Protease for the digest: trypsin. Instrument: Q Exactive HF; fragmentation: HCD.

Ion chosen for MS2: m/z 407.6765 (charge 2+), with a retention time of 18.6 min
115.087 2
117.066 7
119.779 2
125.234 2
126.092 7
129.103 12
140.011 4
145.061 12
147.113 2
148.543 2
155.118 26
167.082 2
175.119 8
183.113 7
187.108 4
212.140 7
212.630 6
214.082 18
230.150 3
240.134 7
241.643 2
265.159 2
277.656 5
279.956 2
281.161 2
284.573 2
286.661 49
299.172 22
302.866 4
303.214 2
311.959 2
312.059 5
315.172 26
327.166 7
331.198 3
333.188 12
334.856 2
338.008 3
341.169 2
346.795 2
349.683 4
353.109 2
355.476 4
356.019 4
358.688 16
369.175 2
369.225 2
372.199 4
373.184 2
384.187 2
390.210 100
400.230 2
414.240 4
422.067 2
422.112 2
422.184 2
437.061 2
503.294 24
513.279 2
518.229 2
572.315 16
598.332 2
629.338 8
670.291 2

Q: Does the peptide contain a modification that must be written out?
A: The answer is yes: phosphorylation on S3.

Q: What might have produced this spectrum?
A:
  SGS(ph)LGSAR: 0.99

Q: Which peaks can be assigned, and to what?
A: 117.066 [a2]; 145.061 [b2]; 175.119 [y1]; 214.082 [b3-H3PO4]; 286.661 [y6-H3PO4 2+]; 312.059 [b3]; 327.166 [b4-H3PO4]; 333.188 [y3]; 358.688 [precursor-H3PO4 2+]; 372.199 [y4-H2O]; 373.184 [y4-NH3]; 384.187 [b5-H3PO4]; 390.210 [y4]; 503.294 [y5]; 572.315 [y6-H3PO4]; 629.338 [y7-H3PO4]; 670.291 [y6]

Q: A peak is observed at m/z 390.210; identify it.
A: What appears at m/z 390.210 is y4, namely the last 4 residues (GSAR), charge 1+.

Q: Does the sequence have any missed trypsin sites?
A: Missed sites: 0.

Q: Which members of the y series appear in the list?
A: y1, y3, y4, y5 and y6.

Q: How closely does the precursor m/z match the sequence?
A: m/z (calc) = 407.6764; error = +0.3 ppm.